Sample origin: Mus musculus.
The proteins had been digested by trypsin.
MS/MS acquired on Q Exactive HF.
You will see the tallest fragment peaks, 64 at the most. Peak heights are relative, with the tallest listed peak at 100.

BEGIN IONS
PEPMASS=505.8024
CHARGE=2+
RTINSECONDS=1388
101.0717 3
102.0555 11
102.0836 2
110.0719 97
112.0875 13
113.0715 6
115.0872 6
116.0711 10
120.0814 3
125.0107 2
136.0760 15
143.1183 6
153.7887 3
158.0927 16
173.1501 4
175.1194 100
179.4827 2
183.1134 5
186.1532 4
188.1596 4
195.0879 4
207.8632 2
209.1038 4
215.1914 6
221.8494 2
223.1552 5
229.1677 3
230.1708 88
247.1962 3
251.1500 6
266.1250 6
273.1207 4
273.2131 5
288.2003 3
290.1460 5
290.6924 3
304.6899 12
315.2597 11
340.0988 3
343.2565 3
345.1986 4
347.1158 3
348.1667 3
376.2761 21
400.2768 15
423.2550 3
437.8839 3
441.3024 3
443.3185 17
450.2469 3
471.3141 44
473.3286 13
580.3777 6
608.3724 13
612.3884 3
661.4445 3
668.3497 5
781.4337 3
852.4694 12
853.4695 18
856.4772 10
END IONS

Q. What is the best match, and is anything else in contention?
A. [TMT6plex]-LGAHLDR
Confidence: fairly confident

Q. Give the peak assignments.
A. 175.1194 -> y1, 290.1460 -> y2, 668.3497 -> y6, 343.2565 -> b1, 400.2768 -> b2, 471.3141 -> b3, 608.3724 -> b4, 304.6899 -> b4++, 158.0927 -> y1-NH3, 273.1207 -> y2-NH3, 315.2597 -> a1, 443.3185 -> a3, 580.3777 -> a4, 209.1038 -> internal AH, 223.1552 -> internal HL-CO, 251.1500 -> internal HL, 266.1250 -> internal GAH, 110.0719 -> Imm-H, 112.0875 -> Imm-R-NH3, 230.1708 -> tag ion

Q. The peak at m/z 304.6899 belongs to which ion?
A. The peak at m/z 304.6899 is b4++: the first 4 residues (LGAH), charge 2+.